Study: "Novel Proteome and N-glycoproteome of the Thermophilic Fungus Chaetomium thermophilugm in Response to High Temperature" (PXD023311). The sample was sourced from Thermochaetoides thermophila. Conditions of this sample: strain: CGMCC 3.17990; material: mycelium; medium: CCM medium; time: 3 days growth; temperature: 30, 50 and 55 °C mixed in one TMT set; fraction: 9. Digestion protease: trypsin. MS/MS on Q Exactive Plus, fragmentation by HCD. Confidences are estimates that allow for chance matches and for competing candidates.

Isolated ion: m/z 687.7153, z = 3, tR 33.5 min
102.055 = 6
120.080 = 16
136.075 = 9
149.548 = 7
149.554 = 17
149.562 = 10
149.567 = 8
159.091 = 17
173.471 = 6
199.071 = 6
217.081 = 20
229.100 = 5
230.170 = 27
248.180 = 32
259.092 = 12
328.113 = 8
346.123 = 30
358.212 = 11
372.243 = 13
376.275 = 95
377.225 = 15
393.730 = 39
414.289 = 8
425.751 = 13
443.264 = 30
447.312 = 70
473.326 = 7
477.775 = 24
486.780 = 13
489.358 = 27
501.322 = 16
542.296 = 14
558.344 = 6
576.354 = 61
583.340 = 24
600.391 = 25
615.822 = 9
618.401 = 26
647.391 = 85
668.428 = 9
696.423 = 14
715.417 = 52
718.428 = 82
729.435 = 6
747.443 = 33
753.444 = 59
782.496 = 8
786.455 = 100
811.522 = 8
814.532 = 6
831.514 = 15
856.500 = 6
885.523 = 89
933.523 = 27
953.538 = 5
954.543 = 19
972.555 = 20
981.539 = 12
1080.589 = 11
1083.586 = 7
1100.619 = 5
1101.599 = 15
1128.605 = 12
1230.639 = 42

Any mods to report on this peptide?
Yes; a TMT 6/10/11-plex tag on the N-terminus and a TMT 6/10/11-plex tag on K16.

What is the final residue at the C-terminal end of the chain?
Residue: lysine (K).

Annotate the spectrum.
immonium E	102.06
internal-SE-H2O	199.07
internal-SE	217.08
cleaved tag	230.17
internal-EE	259.09
internal-SEE-H2O	328.11
internal-SEE	346.12
y1	376.28
y2	447.31
a3	473.33
b3	501.32
y3-H2O	558.34
y3	576.35
b4	600.39
y4	647.39
b5	715.42
y5	718.43
b6	786.46
y6	831.51
b7	885.52
b8-H2O	954.54
b8	972.56
b9-H2O	1083.59
b9	1101.60
b10	1230.64

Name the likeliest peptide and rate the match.
(+229.16)-SALVDAVSEEIAAEAK(+229.16) (90%)

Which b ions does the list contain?
b3, b4, b5, b6, b7, b8, b9 and b10.